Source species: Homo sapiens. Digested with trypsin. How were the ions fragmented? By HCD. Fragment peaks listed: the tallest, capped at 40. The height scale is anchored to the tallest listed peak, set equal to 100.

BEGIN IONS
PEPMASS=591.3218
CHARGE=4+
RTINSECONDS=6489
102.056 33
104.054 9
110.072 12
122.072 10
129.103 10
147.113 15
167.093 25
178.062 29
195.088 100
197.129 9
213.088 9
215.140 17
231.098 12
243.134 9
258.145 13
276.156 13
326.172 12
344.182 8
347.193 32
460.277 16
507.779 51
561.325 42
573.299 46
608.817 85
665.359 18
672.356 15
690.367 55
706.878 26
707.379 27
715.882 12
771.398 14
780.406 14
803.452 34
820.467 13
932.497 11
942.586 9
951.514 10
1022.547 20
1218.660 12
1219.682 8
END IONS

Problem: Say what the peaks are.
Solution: 147.113 (y1+ +K) | 276.156 (y2+ +E) | 347.193 (y3+ +A) | 460.277 (y4+ +L) | 561.325 (y5+ +T) | 690.367 (y6+ +E) | 803.452 (y7+ +L) | 932.497 (y8+ +E) | 195.088 (b2+ +GH) | 507.779 (b9++) | 573.299 (b10++ +M) | 608.817 (b11++ +A) | 665.359 (b12++ +L) | 715.882 (b13++ +T) | 780.406 (b14++ +E) | 129.103 (y1-H2O+) | 258.145 (y2-H2O+) | 672.356 (y6-H2O+) | 706.878 (b13-H2O++) | 771.398 (b14-H2O++) | 167.093 (a2+) | 197.129 (int LT-H2O) | 213.088 (int PD) | 215.140 (int LT) | 231.098 (int TE) | 243.134 (int EL) | 326.172 (int LTE-H2O) | 344.182 (int LTE) | 102.056 (Imm-E) | 104.054 (Imm-M) | 110.072 (Imm-H) | 707.379 (b13-H2O++ M+1)

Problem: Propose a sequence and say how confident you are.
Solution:
1. GHPDRLPLQMALTELETLAEK (fairly confident)

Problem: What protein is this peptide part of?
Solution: Rho guanine nucleotide exchange factor 10 (ARHGEF10, O15013), residues 584 to 604.

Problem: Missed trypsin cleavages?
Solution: Yes, 1; the enzyme did not cut after R5.

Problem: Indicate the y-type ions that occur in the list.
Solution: y1, y2, y3, y4, y5, y6, y7 and y8.